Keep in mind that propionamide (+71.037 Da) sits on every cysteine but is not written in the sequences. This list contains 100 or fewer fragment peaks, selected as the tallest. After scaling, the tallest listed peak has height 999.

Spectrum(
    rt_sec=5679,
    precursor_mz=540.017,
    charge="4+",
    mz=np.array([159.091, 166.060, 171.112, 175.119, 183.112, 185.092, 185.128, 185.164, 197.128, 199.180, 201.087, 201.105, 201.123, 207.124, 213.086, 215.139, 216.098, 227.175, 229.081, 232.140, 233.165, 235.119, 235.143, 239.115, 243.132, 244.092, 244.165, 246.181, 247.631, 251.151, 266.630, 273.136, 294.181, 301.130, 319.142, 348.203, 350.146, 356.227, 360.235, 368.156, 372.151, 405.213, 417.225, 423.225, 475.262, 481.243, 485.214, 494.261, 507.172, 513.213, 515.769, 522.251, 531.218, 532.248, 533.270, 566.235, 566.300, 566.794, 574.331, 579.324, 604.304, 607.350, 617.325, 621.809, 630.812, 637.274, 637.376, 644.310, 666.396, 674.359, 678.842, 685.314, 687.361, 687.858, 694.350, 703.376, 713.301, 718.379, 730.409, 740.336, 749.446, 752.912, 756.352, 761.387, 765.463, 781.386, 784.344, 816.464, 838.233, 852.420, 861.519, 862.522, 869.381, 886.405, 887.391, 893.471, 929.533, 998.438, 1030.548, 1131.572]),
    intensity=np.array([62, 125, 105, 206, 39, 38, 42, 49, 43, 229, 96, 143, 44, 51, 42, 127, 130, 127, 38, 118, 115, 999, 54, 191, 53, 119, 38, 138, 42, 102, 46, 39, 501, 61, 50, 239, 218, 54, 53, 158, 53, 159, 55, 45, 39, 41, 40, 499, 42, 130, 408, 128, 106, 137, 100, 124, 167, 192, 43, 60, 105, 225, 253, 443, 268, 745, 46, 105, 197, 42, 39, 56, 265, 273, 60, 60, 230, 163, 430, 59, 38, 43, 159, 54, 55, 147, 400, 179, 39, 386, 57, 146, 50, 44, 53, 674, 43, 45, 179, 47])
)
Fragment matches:
246.181 y_2
617.325 y_5
730.409 y_6
893.471 y_7
515.769 y_8++
1131.572 y_9
630.812 y_10++
687.361 y_11++
235.119 b_2
348.203 b_3
522.251 b_4
637.274 b_5
319.142 b_5++
784.344 b_6
356.227 y_3-H2O
621.809 y_10-H2O++
678.842 y_11-NH3++
207.124 a_2
756.352 a_6
215.139 internal IE-CO
216.098 internal NE-CO
239.115 internal TH
243.132 internal IE
244.092 internal NE
251.151 internal HL
273.136 internal HY-CO
301.130 internal HY
350.146 internal ETH-H2O
368.156 internal ETH
372.151 internal NEQ
481.243 internal IETH
531.218 internal ETHY
687.858 y_11++ iso1
Candidate: PHLCDFIETHYLNEQVK
Assignment confidence: 99%
Calculated mass: 2156.0361 Da | Explained intensity: 51% | Cleavages seen: 12 of 16 | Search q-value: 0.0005 | Species: Homo sapiens | Residues whose order the peaks leave open: P1-H2, N13-Q15, V16-K17

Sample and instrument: The sample analysed here came from Homo sapiens. Protein cleavage by trypsin. These are HCD spectra acquired on Q Exactive HF.